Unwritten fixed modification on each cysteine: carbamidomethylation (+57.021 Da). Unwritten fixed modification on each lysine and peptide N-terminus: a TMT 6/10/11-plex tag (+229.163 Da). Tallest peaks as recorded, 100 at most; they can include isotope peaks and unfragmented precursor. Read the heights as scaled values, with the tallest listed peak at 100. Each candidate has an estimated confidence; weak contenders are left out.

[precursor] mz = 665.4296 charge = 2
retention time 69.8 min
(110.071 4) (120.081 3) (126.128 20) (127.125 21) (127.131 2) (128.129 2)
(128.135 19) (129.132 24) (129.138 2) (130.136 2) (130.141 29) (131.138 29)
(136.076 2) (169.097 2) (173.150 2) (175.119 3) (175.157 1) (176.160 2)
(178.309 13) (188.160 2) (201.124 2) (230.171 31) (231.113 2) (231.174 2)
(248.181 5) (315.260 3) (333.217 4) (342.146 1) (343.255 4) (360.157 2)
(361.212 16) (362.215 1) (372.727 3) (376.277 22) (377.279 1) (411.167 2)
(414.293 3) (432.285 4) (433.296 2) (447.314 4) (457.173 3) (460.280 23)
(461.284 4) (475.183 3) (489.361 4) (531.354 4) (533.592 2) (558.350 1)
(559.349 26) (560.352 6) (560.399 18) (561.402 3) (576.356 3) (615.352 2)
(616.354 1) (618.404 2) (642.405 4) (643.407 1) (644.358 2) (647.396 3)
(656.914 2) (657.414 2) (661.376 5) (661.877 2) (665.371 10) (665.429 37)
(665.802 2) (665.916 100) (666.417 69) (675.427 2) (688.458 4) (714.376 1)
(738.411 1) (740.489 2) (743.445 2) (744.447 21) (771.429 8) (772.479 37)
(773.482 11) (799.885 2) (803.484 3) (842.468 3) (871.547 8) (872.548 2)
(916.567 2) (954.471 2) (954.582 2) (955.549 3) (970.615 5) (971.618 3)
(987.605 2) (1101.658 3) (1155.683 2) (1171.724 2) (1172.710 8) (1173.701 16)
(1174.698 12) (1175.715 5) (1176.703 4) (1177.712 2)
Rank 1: LAIDQALK
P(correct): 99%
Other contenders: none close
PTMs: only the fixed ones
Molecular formula: C55[13C]8H110N12[15N]2O16
Calculated mass: 1328.8433 Da
Error: +1.0 ppm
Intensity explained: 37%
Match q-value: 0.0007
Precursor neutral mass: 1328.845 Da
Assigned peaks:
parent++ 665.429
whole tag 230.171
tag reporter 130.141
tag reporter 131.138
tag reporter 129.132
y1+ 376.277
tag reporter 127.125
tag reporter 126.128
tag reporter 128.135
y3+ 560.399
y2+ 489.361
y4+ 688.458
b4+ 642.405
b1+ 343.255
y3+ 13C 561.402
b2+ 414.293
a1+ 315.260
y5+ 803.484
y7+ 987.605
tag reporter 129.138
y6+ 916.567
parent-NH3++ 656.914
tag reporter 130.136
tag reporter 128.129
b7+ 954.582
tag reporter 127.131
whole tag 13C 231.174
parent-NH3++ 13C 657.414
y1+ 13C 377.279
b4+ 13C 643.407
Apparently also in the isolation window: MVVPDALK (2+, m/z 665.91): b2+ 460.280, b3+ 559.349, y4+ 675.427, b5+ 771.429, y5+ 772.479, b6+ 842.468, y6+ 871.547, b7+ 955.549, y7+ 970.615

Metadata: Organism of origin: Arabidopsis thaliana. Seedlings lysed in urea/SDS buffer, FASP digestion, TMT6 labelling, offline pre-fractionation on Ultimate 3000, nano-LC-MS/MS on Orbitrap Fusion Lumos with EASY-nLC; Proteome Discoverer 2.1 and Scaffold Q+. Recorded for this sample: strain: Col-4; material: seedlings; genotype: wild type; medium: half-strength Murashige and Skoog, 1% sucrose, agar; fraction: 5. Protein cleavage by trypsin. The peptide ions were fragmented by HCD; the mass spectrometer was Orbitrap Fusion Lumos.